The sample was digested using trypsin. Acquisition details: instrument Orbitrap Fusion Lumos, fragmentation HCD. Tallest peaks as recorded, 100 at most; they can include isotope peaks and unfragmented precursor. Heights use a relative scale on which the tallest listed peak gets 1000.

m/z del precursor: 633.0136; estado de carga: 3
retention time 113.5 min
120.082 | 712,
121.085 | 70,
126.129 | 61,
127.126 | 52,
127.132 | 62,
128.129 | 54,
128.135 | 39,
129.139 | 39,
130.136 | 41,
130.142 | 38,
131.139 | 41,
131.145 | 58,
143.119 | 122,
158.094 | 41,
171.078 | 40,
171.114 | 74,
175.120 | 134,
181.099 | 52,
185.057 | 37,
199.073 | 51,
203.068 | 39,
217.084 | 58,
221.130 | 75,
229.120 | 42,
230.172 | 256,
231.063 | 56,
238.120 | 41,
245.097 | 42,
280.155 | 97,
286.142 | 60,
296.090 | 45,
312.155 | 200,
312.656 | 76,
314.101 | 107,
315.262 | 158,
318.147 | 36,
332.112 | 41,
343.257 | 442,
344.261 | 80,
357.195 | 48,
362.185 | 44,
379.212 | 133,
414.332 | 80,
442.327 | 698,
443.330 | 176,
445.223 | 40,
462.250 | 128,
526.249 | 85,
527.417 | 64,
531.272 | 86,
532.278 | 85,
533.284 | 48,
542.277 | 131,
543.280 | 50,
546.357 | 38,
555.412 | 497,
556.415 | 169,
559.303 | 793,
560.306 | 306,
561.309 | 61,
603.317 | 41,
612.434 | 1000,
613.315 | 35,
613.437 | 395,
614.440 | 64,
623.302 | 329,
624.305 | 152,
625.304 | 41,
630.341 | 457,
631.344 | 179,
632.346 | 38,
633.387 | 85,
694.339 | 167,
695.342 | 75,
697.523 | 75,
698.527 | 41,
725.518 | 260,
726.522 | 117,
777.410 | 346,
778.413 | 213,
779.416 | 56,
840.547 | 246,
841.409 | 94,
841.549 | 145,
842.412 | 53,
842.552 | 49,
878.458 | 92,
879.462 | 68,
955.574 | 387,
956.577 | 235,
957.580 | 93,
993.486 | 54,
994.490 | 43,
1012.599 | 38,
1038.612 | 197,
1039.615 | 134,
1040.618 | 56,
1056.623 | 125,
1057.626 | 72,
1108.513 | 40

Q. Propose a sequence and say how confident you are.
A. [TMT6plex]-IVIGLDDTFAPM[Oxidation]GFR, probability 0.99

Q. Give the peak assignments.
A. 175.120 -> y1 +R | 379.212 -> y3 +GF | 526.249 -> y4 +M[Oxidation] | 623.302 -> y5 +P | 312.155 -> y5++ | 694.339 -> y6 +A | 841.409 -> y7 +F | 343.257 -> b1 +[TMT6plex]-I | 442.327 -> b2 +V | 555.412 -> b3 +I | 612.434 -> b4 +G | 725.518 -> b5 +L | 840.547 -> b6 +D | 955.574 -> b7 +D | 1056.623 -> b8 +T | 158.094 -> y1-NH3 | 362.185 -> y3-NH3 | 462.250 -> y4-CH4SO | 559.303 -> y5-CH4SO | 280.155 -> y5-CH4SO++ | 630.341 -> y6-CH4SO | 777.410 -> y7-CH4SO | 878.458 -> y8-CH4SO | 993.486 -> y9-CH4SO | 1108.513 -> y10-CH4SO | 1038.612 -> b8-H2O | 315.262 -> a1 | 414.332 -> a2 | 527.417 -> a3 | 697.523 -> a5 | 143.119 -> int IG-CO | 171.114 -> int IG | 199.073 -> int DT-H2O | 203.068 -> int DD-CO | 217.084 -> int DT | 229.120 -> int LD | 231.063 -> int DD | 245.097 -> int PM[Oxidation] | 286.142 -> int GLD | 314.101 -> int DDT-H2O | 332.112 -> int DDT | 120.082 -> imm F | 230.172 -> intact tag | 126.129 -> reporter ion | 127.126 -> reporter ion | 127.132 -> reporter ion | 128.129 -> reporter ion | 128.135 -> reporter ion | 129.139 -> reporter ion | 130.136 -> reporter ion | 130.142 -> reporter ion | 131.139 -> reporter ion | 131.145 -> reporter ion | 121.085 -> imm F M+1 | 312.656 -> y5++ M+1 | 344.261 -> b1 M+1 | 443.330 -> b2 M+1 | 556.415 -> b3 M+1 | 560.306 -> y5-CH4SO M+1 | 561.309 -> y5-CH4SO M+2 | 613.437 -> b4 M+1 | 614.440 -> b4 M+2 | 624.305 -> y5 M+1 | 625.304 -> y5 M+2 | 631.344 -> y6-CH4SO M+1 | 632.346 -> y6-CH4SO M+2 | 695.342 -> y6 M+1 | 698.527 -> a5 M+1 | 726.522 -> b5 M+1 | 778.413 -> y7-CH4SO M+1 | 779.416 -> y7-CH4SO M+2 | 841.549 -> b6 M+1 | 842.412 -> y7 M+1 | 842.552 -> b6 M+2 | 879.462 -> y8-CH4SO M+1 | 956.577 -> b7 M+1 | 957.580 -> b7 M+2 | 994.490 -> y9-CH4SO M+1 | 1039.615 -> b8-H2O M+1 | 1040.618 -> b8-H2O M+2 | 1057.626 -> b8 M+1